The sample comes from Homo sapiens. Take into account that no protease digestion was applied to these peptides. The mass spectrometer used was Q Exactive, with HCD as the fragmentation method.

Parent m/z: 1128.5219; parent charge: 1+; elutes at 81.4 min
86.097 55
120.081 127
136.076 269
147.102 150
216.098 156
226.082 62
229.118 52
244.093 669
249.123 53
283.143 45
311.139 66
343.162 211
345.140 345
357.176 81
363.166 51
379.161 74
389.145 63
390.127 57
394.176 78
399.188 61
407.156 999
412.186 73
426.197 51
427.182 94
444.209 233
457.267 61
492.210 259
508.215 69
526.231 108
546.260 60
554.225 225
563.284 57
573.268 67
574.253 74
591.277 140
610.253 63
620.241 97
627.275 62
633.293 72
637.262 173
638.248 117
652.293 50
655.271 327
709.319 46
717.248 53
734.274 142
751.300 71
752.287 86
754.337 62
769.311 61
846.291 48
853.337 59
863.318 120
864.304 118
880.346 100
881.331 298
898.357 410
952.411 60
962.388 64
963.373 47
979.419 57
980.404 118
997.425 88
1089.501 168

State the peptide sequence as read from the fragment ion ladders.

Taking the precursor at m/z 1128.5219 with its charge of 1+, we get a neutral mass of 1127.515 Da.

b ladder from the N-terminus, baseline proton = 1.007:
b2 244.093: +243.086 = possibly D + Q, or E + N, or G + W (order not shown)
b3 407.156: +163.063 = Y
b4 554.225: +147.069 = F
b5 655.271: +101.046 = T
b6 769.311: +114.040 = N
b7 898.357: +129.046 = E
b8 997.425: +99.068 = V
What remains between the final b ion and the whole peptide (MH+, less water)? 113.09 = L/I

From these steps alone: [243.086 Da]YFTNEVL. Mass does not tell L from I, so L stands for either.

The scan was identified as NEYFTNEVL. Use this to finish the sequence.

243.086 Da is NE, whose residues add up to 243.086.
Its calculated mass is 1127.514 Da, and the precursor gives 1127.515.

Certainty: 99%
Annotation:
ion	m/z
b2	244.093
b3	407.156
b4	554.225
b5	655.271
b6	769.311
b7	898.357
b8	997.425
b5-18	637.262
b5-17	638.248
b6-18	751.300
b6-17	752.287
b7-18	880.346
b7-17	881.331
b8-18	979.419
b8-17	980.404
a2	216.098
a3	379.161
a4	526.231
a5	627.275
EV internal	229.118
FT internal	249.123
YF-28 internal	283.143
YF internal	311.139
NEV internal	343.162
TNE internal	345.140
FTN internal	363.166
YFT-18 internal	394.176
YFT internal	412.186
TNEV internal	444.209
FTNE internal	492.210
Imm-L/I	86.097
Imm-F	120.081
Imm-Y	136.076